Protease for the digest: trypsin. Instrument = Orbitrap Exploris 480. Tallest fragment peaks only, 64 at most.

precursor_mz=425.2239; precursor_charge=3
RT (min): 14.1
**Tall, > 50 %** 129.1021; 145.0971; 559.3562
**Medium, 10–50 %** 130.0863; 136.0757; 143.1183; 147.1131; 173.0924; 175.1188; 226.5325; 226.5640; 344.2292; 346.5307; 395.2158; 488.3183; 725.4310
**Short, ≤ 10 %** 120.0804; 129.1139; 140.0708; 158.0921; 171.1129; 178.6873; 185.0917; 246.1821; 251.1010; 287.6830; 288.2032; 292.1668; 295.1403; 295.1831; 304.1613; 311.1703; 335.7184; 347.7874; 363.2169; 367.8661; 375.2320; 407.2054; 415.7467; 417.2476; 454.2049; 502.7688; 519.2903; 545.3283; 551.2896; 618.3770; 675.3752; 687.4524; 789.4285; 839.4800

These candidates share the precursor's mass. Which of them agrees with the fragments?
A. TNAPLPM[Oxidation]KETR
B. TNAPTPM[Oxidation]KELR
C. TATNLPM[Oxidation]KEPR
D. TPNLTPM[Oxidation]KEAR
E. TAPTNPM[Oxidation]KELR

Option E: TAPTNPM[Oxidation]KELR.

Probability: 0.99
Peak annotations:
immonium R	129.1139
a2	145.0971
y1-NH3	158.0921
b2	173.0924
y1	175.1188
y2	288.2032
y6-CH4SO++	363.2169
y6++	395.2158
y3	417.2476
y8++	502.7688
y9-CH4SO++	519.2903
y9++	551.2896
y6-CH4SO	725.4310
y6	789.4285